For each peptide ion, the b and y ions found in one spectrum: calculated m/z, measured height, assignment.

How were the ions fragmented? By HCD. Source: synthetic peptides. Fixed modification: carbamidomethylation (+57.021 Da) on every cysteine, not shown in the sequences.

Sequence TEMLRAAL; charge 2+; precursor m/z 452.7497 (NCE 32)
132.1019 8 y1
203.1390 3 y2
231.0975 30 b2
362.1380 1 b3
430.2773 11 y4
543.3613 23 y5
631.3232 3 b5
674.4018 100 y6
702.3604 2 b6
773.3975 4 b7
803.4444 16 y7

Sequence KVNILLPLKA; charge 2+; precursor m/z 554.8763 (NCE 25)
218.1499 60 y2
228.1707 15 b2
331.2340 4 y3
342.2136 6 b3
389.7629 12 b7^2
428.2867 69 y4
455.2976 17 b4
510.3524 13 b9^2
541.3708 25 y5
568.3817 27 b5
654.4549 21 y6
681.4658 73 b6
767.5389 6 y7
778.5186 8 b7
881.5818 37 y8
891.6026 100 b8
980.6503 25 y9

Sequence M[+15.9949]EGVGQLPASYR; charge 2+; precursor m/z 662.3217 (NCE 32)
175.1190 7 y1
277.0853 48 b2
334.1067 37 b3
338.1823 4 y2
425.2143 6 y3
433.1751 11 b4
490.1966 2 b5
496.2514 4 y4
593.3042 100 y5
618.2552 4 b6
706.3882 30 y6
731.3392 3 b7
834.4468 14 y7
891.4683 91 y8
990.5367 14 y9
1047.5582 34 y10
1176.6007 5 y11